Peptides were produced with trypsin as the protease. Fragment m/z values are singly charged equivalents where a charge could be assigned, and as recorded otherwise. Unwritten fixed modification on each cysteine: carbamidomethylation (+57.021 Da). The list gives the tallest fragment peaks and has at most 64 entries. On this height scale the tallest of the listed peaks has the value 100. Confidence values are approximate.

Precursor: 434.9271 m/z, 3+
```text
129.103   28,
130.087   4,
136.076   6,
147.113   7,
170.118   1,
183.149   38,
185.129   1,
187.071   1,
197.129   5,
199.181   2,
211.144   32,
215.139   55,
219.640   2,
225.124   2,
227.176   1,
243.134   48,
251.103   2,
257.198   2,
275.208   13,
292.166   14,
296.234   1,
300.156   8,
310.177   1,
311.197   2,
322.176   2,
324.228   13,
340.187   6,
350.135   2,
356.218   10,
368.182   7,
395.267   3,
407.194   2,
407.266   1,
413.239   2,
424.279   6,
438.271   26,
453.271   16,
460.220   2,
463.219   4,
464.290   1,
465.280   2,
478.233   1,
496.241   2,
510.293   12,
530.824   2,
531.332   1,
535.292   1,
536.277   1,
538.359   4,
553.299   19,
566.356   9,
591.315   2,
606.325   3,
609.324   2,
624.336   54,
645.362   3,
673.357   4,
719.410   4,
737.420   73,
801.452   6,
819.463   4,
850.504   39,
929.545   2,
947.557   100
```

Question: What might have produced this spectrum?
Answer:
1. LEIPLLADYKK | confident, 99%

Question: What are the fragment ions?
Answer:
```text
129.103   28 y1-H2O,
130.087   4 y1-NH3,
136.076   6 imm. Y,
147.113   7 y1,
170.118   1 none,
183.149   38 int. IP-CO,
185.129   1 int. LA,
187.071   1 int. AD,
197.129   5 none,
199.181   2 int. LL-CO,
211.144   32 int. IP,
215.139   55 a2,
219.640   2 y3++,
225.124   2 b2-H2O,
227.176   1 int. LL,
243.134   48 b2,
251.103   2 none,
257.198   2 y2-H2O,
275.208   13 y2,
292.166   14 int. YK,
296.234   1 none,
300.156   8 int. LAD,
310.177   1 none,
311.197   2 none,
322.176   2 int. EIP-H2O,
324.228   13 int. IPL,
340.187   6 int. EIP,
350.135   2 int. ADY,
356.218   10 b3,
368.182   7 none,
395.267   3 int. PLLA,
407.194   2 int. DYK,
407.266   1 none,
413.239   2 int. LLAD,
424.279   6 none,
438.271   26 y3,
453.271   16 b4,
460.220   2 none,
463.219   4 int. LADY,
464.290   1 none,
465.280   2 y8-H2O++,
478.233   1 int. ADYK,
496.241   2 none,
510.293   12 int. PLLAD,
530.824   2 y9++,
531.332   1 none,
535.292   1 y4-H2O,
536.277   1 y4-NH3,
538.359   4 a5,
553.299   19 y4,
566.356   9 b5,
591.315   2 none,
606.325   3 y5-H2O,
609.324   2 none,
624.336   54 y5,
645.362   3 none,
673.357   4 int. PLLADY,
719.410   4 y6-H2O,
737.420   73 y6,
801.452   6 none,
819.463   4 none,
850.504   39 y7,
929.545   2 y8-H2O,
947.557   100 y8
```

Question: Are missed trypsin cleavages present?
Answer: 1: after K10.

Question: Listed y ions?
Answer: y1, y2, y3, y4, y5, y6, y7, y8 and y9.

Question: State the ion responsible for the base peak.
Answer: You are looking at y8 at m/z 947.557, which corresponds to the last 8 residues (PLLADYKK), charge 1+.